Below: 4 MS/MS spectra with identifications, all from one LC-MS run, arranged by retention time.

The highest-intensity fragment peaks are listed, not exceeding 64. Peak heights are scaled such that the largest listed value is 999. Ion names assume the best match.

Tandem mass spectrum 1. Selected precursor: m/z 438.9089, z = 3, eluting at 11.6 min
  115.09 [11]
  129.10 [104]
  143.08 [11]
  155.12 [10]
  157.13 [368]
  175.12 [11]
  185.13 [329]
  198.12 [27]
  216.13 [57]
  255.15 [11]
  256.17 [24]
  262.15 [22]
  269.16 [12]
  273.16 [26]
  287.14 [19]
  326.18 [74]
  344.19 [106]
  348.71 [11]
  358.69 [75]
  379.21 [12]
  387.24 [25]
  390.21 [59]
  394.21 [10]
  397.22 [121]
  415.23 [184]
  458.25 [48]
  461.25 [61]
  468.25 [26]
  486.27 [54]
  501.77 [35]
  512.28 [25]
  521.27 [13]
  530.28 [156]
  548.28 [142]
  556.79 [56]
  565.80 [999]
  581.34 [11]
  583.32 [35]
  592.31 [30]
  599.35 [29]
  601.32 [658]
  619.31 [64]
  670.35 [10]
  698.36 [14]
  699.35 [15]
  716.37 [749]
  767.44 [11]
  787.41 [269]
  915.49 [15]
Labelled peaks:
m/z 175.12: y1 +R
m/z 262.15: y2 +S
m/z 390.21: y3 +Q
m/z 461.25: y4 +A
m/z 548.28: y5 +S
m/z 619.31: y6 +A
m/z 716.37: y7 +P
m/z 358.69: y7++
m/z 787.41: y8 +A
m/z 394.21: y8++
m/z 915.49: y9 +K
m/z 458.25: y9++
m/z 501.77: y10++ +S
m/z 530.28: y11++ +G
m/z 565.80: y12++ +A
m/z 601.32: y13++ +A
m/z 185.13: b2 +LA
m/z 256.17: b3 +A
m/z 599.35: b7
m/z 348.71: b8++ +P
m/z 767.44: b9 +A
m/z 698.36: y7-H2O
m/z 556.79: y12-H2O++
m/z 592.31: y13-H2O++
m/z 581.34: b7-H2O
m/z 157.13: a2
m/z 115.09: internal AA-CO
m/z 143.08: internal AA
m/z 198.12: internal SK-H2O
m/z 216.13: internal SK
m/z 255.15: internal GSK-H2O
m/z 273.16: internal GSK
m/z 287.14: internal SAQ
m/z 344.19: internal AGSK
Likeliest peptide: LAAGSKAPASAQSR (99%)
Modifications: none
Stretches of unproven order: none

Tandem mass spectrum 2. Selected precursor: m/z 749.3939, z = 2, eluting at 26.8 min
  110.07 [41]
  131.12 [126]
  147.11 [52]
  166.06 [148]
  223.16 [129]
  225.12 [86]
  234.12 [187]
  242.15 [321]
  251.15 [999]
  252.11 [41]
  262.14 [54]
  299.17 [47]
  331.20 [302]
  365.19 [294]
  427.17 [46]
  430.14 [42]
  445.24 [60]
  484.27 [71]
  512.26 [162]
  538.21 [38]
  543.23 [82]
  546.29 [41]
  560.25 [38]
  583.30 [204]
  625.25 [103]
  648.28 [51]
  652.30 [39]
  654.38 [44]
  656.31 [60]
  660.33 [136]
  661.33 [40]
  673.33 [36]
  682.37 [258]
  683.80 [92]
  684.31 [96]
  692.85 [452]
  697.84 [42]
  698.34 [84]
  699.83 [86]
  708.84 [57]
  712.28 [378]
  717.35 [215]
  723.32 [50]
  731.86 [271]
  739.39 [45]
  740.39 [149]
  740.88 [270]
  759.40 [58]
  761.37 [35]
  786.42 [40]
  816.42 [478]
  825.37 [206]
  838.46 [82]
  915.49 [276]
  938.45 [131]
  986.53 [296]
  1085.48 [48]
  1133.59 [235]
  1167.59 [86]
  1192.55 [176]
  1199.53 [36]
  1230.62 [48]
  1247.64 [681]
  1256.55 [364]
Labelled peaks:
m/z 147.11: y1 +K
m/z 331.20: y3 +PS
m/z 445.24: y4 +N
m/z 546.29: y5 +T
m/z 660.33: y6 +N
m/z 759.40: y7 +V
m/z 816.42: y8 +G
m/z 915.49: y9 +V
m/z 986.53: y10 +A
m/z 1133.59: y11 +F
m/z 1247.64: y12 +N
m/z 692.85: y13++ +H
m/z 251.15: b2 +LH
m/z 365.19: b3 +N
m/z 512.26: b4 +F
m/z 583.30: b5 +A
m/z 682.37: b6 +V
m/z 739.39: b7 +G
m/z 838.46: b8 +V
m/z 1167.59: b11 +NTN
m/z 1230.62: y12-NH3
m/z 223.16: a2
m/z 484.27: a4
m/z 654.38: a6
m/z 740.39: prec-H2O++
m/z 740.88: prec-NH3++
m/z 252.11: internal HN
m/z 110.07: Imm-H
Likeliest peptide: LHNFAVGVNTNPSK (99%)
Modifications: none
Stretches of unproven order: P12-S13

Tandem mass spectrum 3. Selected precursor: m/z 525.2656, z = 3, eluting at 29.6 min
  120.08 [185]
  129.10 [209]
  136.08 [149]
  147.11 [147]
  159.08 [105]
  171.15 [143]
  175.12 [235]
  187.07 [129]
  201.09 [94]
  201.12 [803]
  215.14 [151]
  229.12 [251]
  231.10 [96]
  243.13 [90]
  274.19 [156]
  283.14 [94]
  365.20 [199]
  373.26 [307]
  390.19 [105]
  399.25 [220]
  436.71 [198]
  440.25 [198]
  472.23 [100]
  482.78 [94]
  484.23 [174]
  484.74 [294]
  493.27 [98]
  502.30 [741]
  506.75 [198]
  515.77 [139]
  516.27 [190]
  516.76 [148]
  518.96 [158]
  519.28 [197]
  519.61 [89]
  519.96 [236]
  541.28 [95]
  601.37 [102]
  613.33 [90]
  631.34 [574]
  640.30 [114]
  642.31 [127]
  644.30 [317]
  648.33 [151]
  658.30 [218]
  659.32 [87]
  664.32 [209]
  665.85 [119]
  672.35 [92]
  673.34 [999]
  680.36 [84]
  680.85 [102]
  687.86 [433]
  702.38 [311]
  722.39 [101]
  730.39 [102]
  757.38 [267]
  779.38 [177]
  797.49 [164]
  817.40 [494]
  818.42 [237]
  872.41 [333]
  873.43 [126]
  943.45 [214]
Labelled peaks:
m/z 175.12: y1 +R
m/z 274.19: y2 +V
m/z 373.26: y3 +V
m/z 502.30: y4 +E
m/z 631.34: y5 +E
m/z 702.38: y6 +A
m/z 817.40: y7 +D
m/z 673.34: y12++
m/z 229.12: b2 +DL
m/z 757.38: b7
m/z 872.41: b8 +D
m/z 436.71: b8++
m/z 943.45: b9 +A
m/z 472.23: b9++
m/z 613.33: y5-H2O
m/z 640.30: b6-H2O
m/z 201.12: a2
m/z 159.08: internal DA-CO
m/z 187.07: internal DA
m/z 201.09: internal AE
Likeliest peptide: DLGRESVDAEEVVR (99%)
Modifications: none
Stretches of unproven order: D1-L2, G3-V7

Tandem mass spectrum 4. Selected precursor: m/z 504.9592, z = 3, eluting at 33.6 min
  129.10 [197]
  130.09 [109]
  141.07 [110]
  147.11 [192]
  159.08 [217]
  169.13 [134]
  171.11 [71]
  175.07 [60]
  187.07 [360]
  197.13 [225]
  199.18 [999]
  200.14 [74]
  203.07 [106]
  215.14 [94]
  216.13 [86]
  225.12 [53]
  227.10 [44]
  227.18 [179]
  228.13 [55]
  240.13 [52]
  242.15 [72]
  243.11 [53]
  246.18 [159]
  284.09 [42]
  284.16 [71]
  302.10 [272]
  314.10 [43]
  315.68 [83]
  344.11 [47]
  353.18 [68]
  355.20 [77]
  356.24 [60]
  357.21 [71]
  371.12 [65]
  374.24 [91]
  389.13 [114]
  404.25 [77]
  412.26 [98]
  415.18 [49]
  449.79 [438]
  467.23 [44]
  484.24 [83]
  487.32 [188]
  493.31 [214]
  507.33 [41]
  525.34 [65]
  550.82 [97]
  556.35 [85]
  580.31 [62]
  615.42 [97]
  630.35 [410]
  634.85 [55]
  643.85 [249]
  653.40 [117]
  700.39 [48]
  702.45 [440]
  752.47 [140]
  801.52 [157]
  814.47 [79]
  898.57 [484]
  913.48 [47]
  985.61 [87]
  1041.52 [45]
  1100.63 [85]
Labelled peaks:
m/z 147.11: y1 +K
m/z 246.18: y2 +V
m/z 374.24: y3 +Q
m/z 487.32: y4 +L
m/z 615.42: y5 +K
m/z 702.45: y6 +S
m/z 801.52: y7 +V
m/z 898.57: y8 +P
m/z 449.79: y8++
m/z 985.61: y9 +S
m/z 493.31: y9++
m/z 1100.63: y10 +D
m/z 550.82: y10++
m/z 643.85: y12++ +GE
m/z 700.39: y13++ +L
m/z 227.18: b2 +LL
m/z 129.10: y1-H2O
m/z 130.09: y1-NH3
m/z 357.21: y3-NH3
m/z 634.85: y12-H2O++
m/z 199.18: a2
m/z 159.08: internal GE-CO
m/z 169.13: internal PV-CO
m/z 171.11: internal LG
m/z 175.07: internal DS-CO
m/z 187.07: internal GE
m/z 197.13: internal PV
m/z 200.14: internal QV-CO
m/z 203.07: internal DS
m/z 216.13: internal SK
m/z 228.13: internal QV
m/z 242.15: internal LQ
m/z 284.09: internal GED-H2O
m/z 284.16: internal SPV
m/z 302.10: internal GED
m/z 389.13: internal GEDS
m/z 412.26: internal PVSK
m/z 415.18: internal LGED
m/z 525.34: internal PVSKL
m/z 653.40: internal PVSKLQ
Likeliest peptide: LLGEDSPVSKLQVK (99%)
Modifications: none
Stretches of unproven order: G3-E4

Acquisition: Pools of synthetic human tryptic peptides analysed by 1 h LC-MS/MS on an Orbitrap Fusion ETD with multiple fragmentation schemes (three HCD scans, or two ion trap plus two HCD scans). Recorded for this sample: run type: standard. Fragmentation was done with HCD. Source: synthetic peptides.